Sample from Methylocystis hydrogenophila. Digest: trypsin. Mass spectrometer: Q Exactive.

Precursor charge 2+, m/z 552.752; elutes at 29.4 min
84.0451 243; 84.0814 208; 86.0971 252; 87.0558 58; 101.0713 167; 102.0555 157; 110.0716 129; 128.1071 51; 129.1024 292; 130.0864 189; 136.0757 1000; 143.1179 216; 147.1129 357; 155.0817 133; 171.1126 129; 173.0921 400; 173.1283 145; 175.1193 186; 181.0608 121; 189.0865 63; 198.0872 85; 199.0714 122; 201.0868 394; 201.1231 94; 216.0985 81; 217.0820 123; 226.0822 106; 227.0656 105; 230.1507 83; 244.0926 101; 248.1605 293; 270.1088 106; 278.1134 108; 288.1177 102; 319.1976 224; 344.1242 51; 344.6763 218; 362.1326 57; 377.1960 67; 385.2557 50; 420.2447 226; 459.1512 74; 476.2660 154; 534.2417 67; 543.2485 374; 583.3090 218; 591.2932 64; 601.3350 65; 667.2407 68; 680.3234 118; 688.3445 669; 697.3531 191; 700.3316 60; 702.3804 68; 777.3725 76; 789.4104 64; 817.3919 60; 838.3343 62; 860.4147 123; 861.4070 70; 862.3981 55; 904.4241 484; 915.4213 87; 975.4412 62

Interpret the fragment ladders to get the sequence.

For the precursor at m/z 552.752 in charge state 2+, the neutral mass is 1103.489 Da.

The y series goes from the C-terminus, and its starting value is water plus a proton (19.018):
y1 175.1193: +156.1015 = R
y3 377.1960: +202.0767 = tentatively A + M, or D + S, or T + T, order unknown
y4 476.2660: +99.0700 = V
y5 591.2932: +115.0272 = D
y6 688.3445: +97.0513 = P
y7 817.3919: +129.0474 = E
y8 904.4241: +87.0322 = S
From the final y ion to the whole peptide (MH+): 200.07 = tentatively A + E, order unknown

Reading from the N-terminal end, the b series starts at a proton (1.007):
b2 201.0868: +200.0795 = tentatively A + E, order unknown
b3 288.1177: +87.0309 = S

Partial sequence: [200.0795 Da]SEPDV[202.0767 Da]R.

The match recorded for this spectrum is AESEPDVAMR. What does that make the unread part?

200.0795 Da is AE, whose residues add up to 200.080.
202.0767 Da is AM, whose residues add up to 202.078.
Calculated mass 1103.492 Da; observed 1103.489 Da.

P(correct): 99%
Fragment ions:
| m/z | ion |
|---|---|
| 84.0451 | E-18 immonium |
| 102.0555 | E immonium |
| 173.0921 | a(2) |
| 175.1193 | y(1) |
| 201.0868 | b(2) |
| 270.1088 | b(3)-18 |
| 288.1177 | b(3) |
| 344.6763 | y(6)^2 |
| 377.1960 | y(3) |
| 476.2660 | y(4) |
| 591.2932 | y(5) |
| 688.3445 | y(6) |
| 817.3919 | y(7) |
| 904.4241 | y(8) |